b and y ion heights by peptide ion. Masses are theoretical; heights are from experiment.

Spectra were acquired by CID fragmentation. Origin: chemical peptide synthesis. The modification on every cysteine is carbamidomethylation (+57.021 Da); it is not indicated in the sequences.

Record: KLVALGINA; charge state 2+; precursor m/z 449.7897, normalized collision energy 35
204.098 / 380 <y2>
242.186 / 30 <b2>
317.182 / 20 <y3>
341.255 / 300 <b3>
348.244 / 90 <b7++>
374.203 / 569 <y4>
405.266 / 270 <b8++>
412.292 / 170 <b4>
487.287 / 130 <y5>
525.376 / 999 <b5>
558.325 / 260 <y6>
582.397 / 110 <b6>
657.393 / 40 <y7>
695.481 / 649 <b7>
809.524 / 90 <b8>

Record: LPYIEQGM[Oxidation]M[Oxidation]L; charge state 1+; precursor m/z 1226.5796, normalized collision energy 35
374.207 / 110 <b3>
426.173 / 80 <y3>
483.194 / 120 <y4>
487.292 / 50 <b4>
611.253 / 400 <y5>
616.334 / 260 <b5>
740.295 / 300 <y6>
744.393 / 999 <b6>
801.414 / 320 <b7>
853.379 / 390 <y7>
948.450 / 659 <b8>
1016.443 / 220 <y8>
1095.485 / 679 <b9>
1113.495 / 420 <y9>

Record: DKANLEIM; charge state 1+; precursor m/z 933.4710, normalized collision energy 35
429.209 / 40 <b4>
542.293 / 130 <b5>
619.312 / 20 <y5>
671.336 / 330 <b6>
690.349 / 20 <y6>
784.420 / 999 <b7>
818.444 / 90 <y7>

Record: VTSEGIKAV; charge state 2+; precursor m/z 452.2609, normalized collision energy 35
189.123 / 100 <y2>
201.123 / 330 <b2>
317.218 / 240 <y3>
352.203 / 80 <y7++>
358.203 / 10 <b7++>
393.721 / 150 <b8++>
402.727 / 80 <y8++>
417.198 / 90 <b4>
430.302 / 80 <y4>
474.219 / 20 <b5>
487.324 / 280 <y5>
587.304 / 160 <b6>
616.366 / 100 <y6>
703.398 / 999 <y7>
715.398 / 130 <b7>
786.436 / 220 <b8>
804.446 / 110 <y8>

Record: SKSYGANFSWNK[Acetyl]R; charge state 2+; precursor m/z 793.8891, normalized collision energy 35
303.166 / 60 <b3>
345.224 / 90 <y2>
428.203 / 10 <b8++>
440.227 / 10 <y6++>
459.267 / 250 <y3>
466.230 / 90 <b4>
471.719 / 10 <b9++>
497.249 / 20 <y7++>
523.251 / 30 <b5>
532.767 / 30 <y8++>
561.278 / 20 <y9++>
594.288 / 150 <b6>
621.781 / 50 <b11++>
642.810 / 60 <y10++>
645.347 / 320 <y4>
686.326 / 80 <y11++>
708.331 / 150 <b7>
732.379 / 919 <y5>
750.373 / 140 <y12++>
855.400 / 200 <b8>
879.447 / 559 <y6>
942.432 / 110 <b9>
993.490 / 629 <y7>
1064.527 / 310 <y8>
1121.549 / 849 <y9>
1128.511 / 140 <b10>
1242.554 / 40 <b11>
1284.612 / 519 <y10>
1371.644 / 999 <y11>
1412.659 / 110 <b12>

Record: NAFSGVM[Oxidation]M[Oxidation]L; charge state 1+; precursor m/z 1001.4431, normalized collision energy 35
426.173 / 809 <y3>
525.241 / 110 <y4>
576.278 / 130 <b6>
582.263 / 280 <y5>
669.295 / 999 <y6>
723.313 / 230 <b7>
816.363 / 969 <y7>
870.348 / 320 <b8>
887.400 / 180 <y8>

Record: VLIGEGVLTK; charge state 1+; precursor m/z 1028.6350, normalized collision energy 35
326.244 / 30 <b3>
361.245 / 150 <y3>
383.265 / 120 <b4>
460.313 / 100 <y4>
512.308 / 70 <b5>
517.334 / 589 <y5>
569.329 / 320 <b6>
646.377 / 150 <y6>
668.398 / 709 <b7>
703.398 / 999 <y7>
781.482 / 280 <b8>
816.483 / 669 <y8>
882.529 / 160 <b9>
929.567 / 90 <y9>